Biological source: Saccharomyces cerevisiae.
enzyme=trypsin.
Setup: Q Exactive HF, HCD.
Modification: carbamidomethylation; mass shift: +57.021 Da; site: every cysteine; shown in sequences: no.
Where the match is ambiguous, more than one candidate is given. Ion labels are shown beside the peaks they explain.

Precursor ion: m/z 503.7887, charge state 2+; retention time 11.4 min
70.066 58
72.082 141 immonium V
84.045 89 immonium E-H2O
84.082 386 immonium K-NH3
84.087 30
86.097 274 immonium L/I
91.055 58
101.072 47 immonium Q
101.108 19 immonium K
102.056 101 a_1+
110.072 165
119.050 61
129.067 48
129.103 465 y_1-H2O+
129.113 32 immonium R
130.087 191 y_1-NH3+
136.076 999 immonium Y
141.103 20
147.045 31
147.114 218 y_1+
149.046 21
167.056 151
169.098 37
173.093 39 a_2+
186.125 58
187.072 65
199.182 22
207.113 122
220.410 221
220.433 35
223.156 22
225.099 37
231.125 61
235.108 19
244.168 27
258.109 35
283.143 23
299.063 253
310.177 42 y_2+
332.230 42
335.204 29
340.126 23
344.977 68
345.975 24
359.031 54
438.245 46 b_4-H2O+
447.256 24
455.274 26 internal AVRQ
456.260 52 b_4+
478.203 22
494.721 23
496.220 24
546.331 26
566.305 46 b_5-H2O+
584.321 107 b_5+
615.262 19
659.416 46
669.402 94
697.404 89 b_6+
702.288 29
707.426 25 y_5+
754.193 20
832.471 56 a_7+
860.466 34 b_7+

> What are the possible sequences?
  EAVRQLYK	98%